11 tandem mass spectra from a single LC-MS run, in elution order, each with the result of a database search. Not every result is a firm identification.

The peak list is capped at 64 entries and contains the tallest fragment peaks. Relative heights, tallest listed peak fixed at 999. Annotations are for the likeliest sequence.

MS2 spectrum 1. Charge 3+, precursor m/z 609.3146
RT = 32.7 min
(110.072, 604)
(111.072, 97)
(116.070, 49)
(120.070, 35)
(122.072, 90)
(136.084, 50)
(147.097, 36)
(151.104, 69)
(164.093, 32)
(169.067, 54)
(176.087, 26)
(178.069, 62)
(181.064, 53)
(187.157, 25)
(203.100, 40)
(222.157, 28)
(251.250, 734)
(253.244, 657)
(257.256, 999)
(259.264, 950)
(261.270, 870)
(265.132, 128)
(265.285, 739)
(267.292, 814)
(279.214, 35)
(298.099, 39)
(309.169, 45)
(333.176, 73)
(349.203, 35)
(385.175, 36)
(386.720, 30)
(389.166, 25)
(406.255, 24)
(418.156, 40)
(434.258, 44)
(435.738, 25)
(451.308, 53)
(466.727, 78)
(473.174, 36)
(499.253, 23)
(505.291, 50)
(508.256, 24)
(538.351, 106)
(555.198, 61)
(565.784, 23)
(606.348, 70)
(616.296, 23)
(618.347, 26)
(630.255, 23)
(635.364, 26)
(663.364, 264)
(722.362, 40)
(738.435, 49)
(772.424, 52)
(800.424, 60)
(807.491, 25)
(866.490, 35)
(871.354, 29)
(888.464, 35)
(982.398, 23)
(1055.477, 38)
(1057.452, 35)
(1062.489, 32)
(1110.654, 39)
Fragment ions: y_2 (538.35), y_4 (738.44), y_5 (866.49), b_1 (434.26), b_2 (505.29), b_3 (606.35), b_4 (663.36), b_5 (800.42), a_5 (772.42), imm. H (110.07)
ID: (+304.21)-EATGHC(+57.02)QEASK(+304.21) 90%
Matched intensity: 15%
Order not shown by the fragments: E8-A9, S10-K11

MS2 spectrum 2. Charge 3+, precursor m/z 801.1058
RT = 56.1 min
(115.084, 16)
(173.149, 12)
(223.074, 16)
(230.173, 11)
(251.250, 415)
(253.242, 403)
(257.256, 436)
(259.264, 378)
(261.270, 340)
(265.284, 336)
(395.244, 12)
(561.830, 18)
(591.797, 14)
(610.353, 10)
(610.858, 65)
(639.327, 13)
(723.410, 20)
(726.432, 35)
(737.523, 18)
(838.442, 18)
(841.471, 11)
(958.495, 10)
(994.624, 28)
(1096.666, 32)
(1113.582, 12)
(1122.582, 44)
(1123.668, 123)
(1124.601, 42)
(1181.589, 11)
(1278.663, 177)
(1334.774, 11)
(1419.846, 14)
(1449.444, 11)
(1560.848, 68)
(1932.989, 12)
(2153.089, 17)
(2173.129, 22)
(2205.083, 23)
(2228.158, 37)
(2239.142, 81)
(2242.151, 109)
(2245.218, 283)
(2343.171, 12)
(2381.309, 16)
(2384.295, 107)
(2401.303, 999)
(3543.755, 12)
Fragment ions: y_4 (726.43), y_5 (841.47), y_8 (1181.59), y_9 (1278.66), b_1 (737.52), b_3 (994.62), b_4 (1123.67), b_5++ (610.86), b_7++ (723.41), b_8 (1560.85), b_9++ (838.44), b_12-H2O (1932.99), p (2401.30)
ID: (+304.21)-K(+304.21)QEEPPQDDSTSK(+304.21) 90%
Matched intensity: 32%
Order not shown by the fragments: Q2-E3, P6-Q7, S10-K13

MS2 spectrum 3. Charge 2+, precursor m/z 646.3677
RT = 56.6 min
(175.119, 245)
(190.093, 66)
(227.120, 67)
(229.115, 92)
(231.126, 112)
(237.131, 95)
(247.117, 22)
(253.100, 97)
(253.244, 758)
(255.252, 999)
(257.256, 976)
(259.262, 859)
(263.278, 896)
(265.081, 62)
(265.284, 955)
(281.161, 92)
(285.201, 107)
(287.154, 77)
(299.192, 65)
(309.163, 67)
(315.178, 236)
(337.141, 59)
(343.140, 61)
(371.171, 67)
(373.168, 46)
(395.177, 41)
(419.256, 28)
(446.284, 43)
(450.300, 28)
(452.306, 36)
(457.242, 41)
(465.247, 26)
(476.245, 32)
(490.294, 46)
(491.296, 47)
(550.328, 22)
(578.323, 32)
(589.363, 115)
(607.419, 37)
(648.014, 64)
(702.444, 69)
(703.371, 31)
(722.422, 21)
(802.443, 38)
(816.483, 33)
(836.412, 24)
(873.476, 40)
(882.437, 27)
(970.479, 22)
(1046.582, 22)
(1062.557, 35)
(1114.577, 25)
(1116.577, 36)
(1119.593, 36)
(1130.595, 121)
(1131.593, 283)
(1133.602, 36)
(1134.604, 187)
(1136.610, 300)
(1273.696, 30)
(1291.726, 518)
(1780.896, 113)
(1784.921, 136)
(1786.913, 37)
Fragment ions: y_1 (175.12), y_4 (476.25), y_6 (703.37), y_7 (802.44), y_8 (873.48), b_1 (419.26), b_2 (490.29), b_3 (589.36), b_4 (702.44), b_5 (816.48), b_7 (1046.58), p (1291.73)
ID: (+304.21)-NAVLNTEAR 90%
Matched intensity: 12%
Order not shown by the fragments: T6-E7

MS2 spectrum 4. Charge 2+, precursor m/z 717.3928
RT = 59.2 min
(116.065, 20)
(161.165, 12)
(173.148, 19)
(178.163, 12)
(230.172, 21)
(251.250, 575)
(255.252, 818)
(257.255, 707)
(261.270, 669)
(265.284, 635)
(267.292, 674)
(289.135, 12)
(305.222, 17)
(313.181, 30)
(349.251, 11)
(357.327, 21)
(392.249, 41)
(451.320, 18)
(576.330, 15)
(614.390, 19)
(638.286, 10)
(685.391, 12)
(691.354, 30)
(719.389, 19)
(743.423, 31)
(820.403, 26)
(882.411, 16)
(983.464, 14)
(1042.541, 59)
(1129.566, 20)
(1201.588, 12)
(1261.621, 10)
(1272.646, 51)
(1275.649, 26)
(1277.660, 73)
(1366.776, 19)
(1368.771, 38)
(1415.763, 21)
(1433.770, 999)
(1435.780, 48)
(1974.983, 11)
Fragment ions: y_1 (451.32), y_2 (614.39), y_3 (743.42), y_6 (1042.54), b_1 (392.25), b_3 (576.33), b_4 (691.35), b_5 (820.40), b_6 (983.46), p (1433.77)
ID: (+304.21)-SPSDEYK(+304.21) 90%
Matched intensity: 21%
Order not shown by the fragments: P2-S3

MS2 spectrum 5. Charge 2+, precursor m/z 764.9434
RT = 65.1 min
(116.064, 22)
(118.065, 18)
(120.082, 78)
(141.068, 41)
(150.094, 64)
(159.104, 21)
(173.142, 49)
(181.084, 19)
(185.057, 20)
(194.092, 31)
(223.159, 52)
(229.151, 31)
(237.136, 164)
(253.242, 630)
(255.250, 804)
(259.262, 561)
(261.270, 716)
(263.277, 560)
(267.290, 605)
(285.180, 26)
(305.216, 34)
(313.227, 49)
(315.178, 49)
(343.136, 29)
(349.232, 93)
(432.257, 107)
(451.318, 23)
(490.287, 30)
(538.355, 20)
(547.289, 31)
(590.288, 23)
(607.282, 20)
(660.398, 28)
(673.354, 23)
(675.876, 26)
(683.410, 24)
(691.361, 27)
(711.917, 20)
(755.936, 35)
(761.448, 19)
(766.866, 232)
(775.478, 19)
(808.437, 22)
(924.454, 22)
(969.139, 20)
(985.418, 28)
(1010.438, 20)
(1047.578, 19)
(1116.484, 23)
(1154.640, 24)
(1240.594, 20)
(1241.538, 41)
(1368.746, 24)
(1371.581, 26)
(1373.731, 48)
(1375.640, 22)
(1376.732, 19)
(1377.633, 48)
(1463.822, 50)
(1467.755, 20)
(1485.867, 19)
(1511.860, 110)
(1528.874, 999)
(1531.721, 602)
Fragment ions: y_1 (451.32), y_2 (538.36), b_2 (490.29), b_4 (660.40), b_5 (761.45), p-H2O++ (755.94), p (1528.87), whole tag (305.22)
ID: (+304.21)-ANGLTTESK(+304.21) 85%
Matched intensity: 15%
Source protein: Protein unc-84-like B (Sun2, G3I2J5)
Order not shown by the fragments: A1-N2, G3-L4, T6-E7

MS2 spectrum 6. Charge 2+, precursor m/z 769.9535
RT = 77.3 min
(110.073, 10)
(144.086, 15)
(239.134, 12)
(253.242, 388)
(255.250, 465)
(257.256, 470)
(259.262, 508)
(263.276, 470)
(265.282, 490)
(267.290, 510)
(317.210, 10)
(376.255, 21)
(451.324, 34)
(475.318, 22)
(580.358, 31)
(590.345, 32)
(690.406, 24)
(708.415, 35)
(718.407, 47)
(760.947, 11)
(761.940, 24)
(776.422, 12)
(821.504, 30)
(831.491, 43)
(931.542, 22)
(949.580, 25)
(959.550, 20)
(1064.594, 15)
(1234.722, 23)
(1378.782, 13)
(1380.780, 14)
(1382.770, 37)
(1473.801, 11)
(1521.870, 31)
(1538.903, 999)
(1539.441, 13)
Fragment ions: y_1 (451.32), y_2 (580.36), y_3 (708.42), y_4 (821.50), y_5 (949.58), y_6 (1064.59), b_1 (376.26), b_2 (475.32), b_3 (590.35), b_4 (718.41), b_5 (831.49), b_6 (959.55), y_3-H2O (690.41), y_5-H2O (931.54), p-H2O++ (760.95), p (1538.90)
ID: (+304.21)-AVDQLQEK(+304.21) 90%
Matched intensity: 29%
Order not shown by the fragments: none

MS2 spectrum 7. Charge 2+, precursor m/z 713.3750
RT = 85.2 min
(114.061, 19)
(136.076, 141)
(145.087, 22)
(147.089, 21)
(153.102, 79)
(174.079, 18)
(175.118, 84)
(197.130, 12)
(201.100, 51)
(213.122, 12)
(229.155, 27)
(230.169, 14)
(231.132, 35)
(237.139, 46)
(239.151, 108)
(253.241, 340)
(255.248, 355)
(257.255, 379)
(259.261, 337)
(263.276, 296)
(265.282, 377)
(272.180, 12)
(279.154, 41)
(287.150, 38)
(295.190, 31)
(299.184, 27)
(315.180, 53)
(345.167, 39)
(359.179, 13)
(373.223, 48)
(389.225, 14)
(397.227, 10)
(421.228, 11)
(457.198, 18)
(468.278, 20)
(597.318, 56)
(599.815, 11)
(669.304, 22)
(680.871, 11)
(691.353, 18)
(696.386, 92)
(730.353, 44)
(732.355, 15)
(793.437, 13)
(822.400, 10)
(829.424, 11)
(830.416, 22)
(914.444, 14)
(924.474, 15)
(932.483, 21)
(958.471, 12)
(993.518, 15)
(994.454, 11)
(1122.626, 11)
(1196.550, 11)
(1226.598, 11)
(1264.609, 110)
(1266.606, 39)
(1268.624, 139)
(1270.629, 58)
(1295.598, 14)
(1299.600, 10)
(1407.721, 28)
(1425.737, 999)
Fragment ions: y_1 (175.12), y_3 (373.22), y_6 (730.35), y_7 (829.42), y_8 (958.47), b_1 (468.28), b_2 (597.32), b_3 (696.39), b_4 (793.44), b_5 (924.47), p (1425.74), imm. Y (136.08)
ID: (+304.21)-YEVPMETPR 90%
Matched intensity: 31%
Order not shown by the fragments: T7-P8

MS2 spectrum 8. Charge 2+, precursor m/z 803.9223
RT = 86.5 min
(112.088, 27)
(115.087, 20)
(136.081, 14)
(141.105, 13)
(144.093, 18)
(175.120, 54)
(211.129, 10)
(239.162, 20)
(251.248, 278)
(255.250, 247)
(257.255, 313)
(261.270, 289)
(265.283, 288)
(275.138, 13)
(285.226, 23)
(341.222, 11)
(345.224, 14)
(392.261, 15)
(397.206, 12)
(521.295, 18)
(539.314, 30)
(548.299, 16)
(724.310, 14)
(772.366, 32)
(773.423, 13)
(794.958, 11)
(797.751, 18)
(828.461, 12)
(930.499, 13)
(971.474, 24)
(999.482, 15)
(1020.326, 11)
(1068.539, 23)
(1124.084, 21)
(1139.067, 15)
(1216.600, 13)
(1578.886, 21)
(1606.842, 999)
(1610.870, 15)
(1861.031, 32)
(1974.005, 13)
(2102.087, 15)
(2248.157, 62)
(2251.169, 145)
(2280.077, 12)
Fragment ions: y_1 (175.12), y_3 (345.22), y_9 (971.47), y_10 (1068.54), b_2 (539.31), b_2-H2O (521.30), p (1606.84), imm. R-NH3 (112.09)
ID: (+304.21)-SFPPPTSEDGLR 90%
Matched intensity: 36%
Source protein: Methylosome subunit pICln (Clns1a, A0A9J7FN44)
Order not shown by the fragments: S1-F2, P4-D9, G10-L11

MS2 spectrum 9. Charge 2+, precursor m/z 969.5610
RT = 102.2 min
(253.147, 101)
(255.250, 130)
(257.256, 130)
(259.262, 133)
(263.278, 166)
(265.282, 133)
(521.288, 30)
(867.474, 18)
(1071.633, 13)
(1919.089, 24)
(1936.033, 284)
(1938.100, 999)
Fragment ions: y_5 (867.47), b_2 (521.29), b_7 (1071.63), p (1938.10)
ID: (+304.21)-TDPQLVITGEEK(+304.21) 60%

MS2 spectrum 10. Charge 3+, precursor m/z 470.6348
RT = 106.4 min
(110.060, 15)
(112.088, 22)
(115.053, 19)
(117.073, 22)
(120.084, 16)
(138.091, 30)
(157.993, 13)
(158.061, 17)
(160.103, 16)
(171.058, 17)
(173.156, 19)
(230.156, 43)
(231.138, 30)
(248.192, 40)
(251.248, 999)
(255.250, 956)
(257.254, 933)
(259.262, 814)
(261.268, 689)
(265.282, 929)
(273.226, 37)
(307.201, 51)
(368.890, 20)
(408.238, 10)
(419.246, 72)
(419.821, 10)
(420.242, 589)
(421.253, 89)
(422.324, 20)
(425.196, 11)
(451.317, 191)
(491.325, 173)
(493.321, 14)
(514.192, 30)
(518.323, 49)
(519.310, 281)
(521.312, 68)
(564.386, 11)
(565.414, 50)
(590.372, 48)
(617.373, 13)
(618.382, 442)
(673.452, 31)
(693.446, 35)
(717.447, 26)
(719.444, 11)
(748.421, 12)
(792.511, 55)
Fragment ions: y_1 (451.32), y_3 (693.45), y_4 (792.51), b_1 (420.24), b_2 (519.31), b_3 (618.38), b_4 (717.45)
ID: (+304.21)-DVVVELK(+304.21) 95%
Matched intensity: 20%
Order not shown by the fragments: E5-L6

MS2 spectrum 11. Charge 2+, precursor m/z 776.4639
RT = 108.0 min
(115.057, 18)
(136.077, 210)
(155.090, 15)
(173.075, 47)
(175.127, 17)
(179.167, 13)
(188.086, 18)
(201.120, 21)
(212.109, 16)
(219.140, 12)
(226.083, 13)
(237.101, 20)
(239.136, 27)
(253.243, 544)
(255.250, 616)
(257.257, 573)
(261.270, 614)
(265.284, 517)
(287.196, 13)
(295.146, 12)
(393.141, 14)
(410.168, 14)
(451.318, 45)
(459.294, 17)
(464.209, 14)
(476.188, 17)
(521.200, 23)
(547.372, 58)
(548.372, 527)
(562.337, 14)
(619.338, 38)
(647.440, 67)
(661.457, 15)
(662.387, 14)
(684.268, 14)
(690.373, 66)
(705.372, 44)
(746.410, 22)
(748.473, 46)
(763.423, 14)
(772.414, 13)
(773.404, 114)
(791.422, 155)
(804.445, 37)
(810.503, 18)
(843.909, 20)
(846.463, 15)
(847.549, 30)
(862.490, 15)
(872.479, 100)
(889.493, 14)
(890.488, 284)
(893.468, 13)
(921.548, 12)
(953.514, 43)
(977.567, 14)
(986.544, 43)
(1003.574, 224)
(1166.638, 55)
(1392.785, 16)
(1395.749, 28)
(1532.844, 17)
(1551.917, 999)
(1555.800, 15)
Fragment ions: y_1 (451.32), y_2 (548.37), y_3 (661.46), y_5 (847.55), b_4 (705.37), b_5 (804.45), b_7-H2O (986.54), p (1551.92)
ID: (+304.21)-GDLDVSIPK(+304.21) 90%
Matched intensity: 26%
Order not shown by the fragments: G1-D4

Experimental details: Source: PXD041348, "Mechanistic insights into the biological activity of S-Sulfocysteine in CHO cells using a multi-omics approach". organism=Cricetulus griseus. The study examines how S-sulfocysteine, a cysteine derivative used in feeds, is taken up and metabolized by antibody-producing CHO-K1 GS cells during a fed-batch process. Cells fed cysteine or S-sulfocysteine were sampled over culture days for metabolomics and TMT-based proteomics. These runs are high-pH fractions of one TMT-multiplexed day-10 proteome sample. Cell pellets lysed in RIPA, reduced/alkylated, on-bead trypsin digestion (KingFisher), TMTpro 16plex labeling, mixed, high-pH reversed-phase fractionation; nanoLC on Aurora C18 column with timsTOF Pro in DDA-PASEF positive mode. Experimental condition: run type: fraction series; strain: CHO-K1 GS; material: cells; extract: tryptic peptides, high pH reversed-phase fraction; fraction: fraction 2. Digested with trypsin. Acquisition instrument: timsTOF Pro.